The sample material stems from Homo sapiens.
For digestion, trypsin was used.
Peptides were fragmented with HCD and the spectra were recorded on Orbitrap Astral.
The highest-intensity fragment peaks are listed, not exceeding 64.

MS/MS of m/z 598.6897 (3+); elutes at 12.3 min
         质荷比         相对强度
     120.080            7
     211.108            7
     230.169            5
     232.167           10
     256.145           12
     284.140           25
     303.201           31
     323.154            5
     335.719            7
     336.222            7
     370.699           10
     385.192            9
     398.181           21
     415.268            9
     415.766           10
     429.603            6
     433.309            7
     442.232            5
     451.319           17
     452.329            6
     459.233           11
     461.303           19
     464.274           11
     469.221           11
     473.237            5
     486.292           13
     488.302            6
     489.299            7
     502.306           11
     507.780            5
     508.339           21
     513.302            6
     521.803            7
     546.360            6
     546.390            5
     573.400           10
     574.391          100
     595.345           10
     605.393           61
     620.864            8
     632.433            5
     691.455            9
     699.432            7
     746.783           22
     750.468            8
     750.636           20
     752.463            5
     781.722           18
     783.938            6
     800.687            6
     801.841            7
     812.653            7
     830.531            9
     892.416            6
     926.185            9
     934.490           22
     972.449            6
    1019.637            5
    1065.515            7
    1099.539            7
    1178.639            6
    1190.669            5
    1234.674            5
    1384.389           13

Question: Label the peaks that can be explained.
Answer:
y1: 451.319
y2: 508.339
y3: 605.393
y3 2+: 303.201
y4: 752.463
b2: 461.303
b3: 574.391
a2: 433.309
a3: 546.390
int. PWN: 398.181
int. PWNA: 469.221
immonium F: 120.080

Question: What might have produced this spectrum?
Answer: (tmtpro)-GVLPWNAFPGK(tmtpro)
Match confidence: secure

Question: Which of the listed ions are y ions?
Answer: y1, y2, y3 and y4.

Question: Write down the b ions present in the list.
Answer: b2 and b3.